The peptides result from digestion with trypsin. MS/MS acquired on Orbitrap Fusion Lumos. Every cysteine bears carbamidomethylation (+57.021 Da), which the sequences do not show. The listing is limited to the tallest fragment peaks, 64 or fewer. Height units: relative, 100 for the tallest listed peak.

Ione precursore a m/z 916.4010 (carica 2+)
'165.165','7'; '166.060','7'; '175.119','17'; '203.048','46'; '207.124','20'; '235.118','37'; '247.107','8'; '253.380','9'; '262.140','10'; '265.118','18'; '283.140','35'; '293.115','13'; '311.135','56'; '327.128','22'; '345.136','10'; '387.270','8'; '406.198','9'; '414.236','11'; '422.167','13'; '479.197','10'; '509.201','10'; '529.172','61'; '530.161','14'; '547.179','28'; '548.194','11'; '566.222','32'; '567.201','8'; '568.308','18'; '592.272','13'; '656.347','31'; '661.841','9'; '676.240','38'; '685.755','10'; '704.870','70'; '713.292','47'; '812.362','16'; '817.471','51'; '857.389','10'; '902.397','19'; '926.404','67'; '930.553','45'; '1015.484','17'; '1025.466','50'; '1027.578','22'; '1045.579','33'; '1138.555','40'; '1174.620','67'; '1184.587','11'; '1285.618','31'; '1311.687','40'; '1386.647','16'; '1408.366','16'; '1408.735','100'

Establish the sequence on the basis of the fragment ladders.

Precursor neutral mass is 1830.787 Da (m/z 916.4010, charge state 2+).

y series, read from the C-terminus, beginning at water plus a proton (19.018):
y2 262.140: +243.122 = possibly D + K, or R + S
y3 422.167: +160.027 = C(+57.02)
y4 509.201: +87.034 = S
y5 566.222: +57.021 = G
y6 713.292: +147.070 = F
y7 812.362: +99.070 = V
y8 926.404: +114.042 = N
y9 1025.466: +99.062 = V
y10 1138.555: +113.089 = L/I
y11 1285.618: +147.063 = F
y12 1386.647: +101.029 = T
Subtract the last y ion from the whole peptide (MH+): 445.15 = residues left unassigned

b series, reading in from the N-terminus, initial value a proton (1.007):
b ion 203.048: +202.041 = possibly D + S
b ion 547.179: +344.131 = residues left unassigned

b 203.048 plus y 1386.647 differs from the neutral mass plus two protons by 243.11 = possibly D + K, or G + W

Reading, N- to C-terminus: (202.041 Da)(243.11 Da)TFLVNVFGSC(243.122 Da) (unresolved stretches are given as masses). L is written for L/I.

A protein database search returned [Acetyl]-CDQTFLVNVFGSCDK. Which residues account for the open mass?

- [Acetyl]-C[Carbamidomethyl]: calculated 202.041, observed 202.041
- DQ: calculated 243.086, observed 243.11
- DK: calculated 243.122, observed 243.122
The peptide's calculated mass is 1830.792 Da.

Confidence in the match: very high
Assignments: {"y2": 262.140, "y3": 422.167, "y4": 509.201, "y5": 566.222, "y6": 713.292, "y7": 812.362, "y8": 926.404, "y9": 1025.466, "y10": 1138.555, "y11": 1285.618, "y12": 1386.647, "b1": 203.048, "b4": 547.179, "b4-H2O": 529.172, "b4-NH3": 530.161, "b5-H2O": 676.240}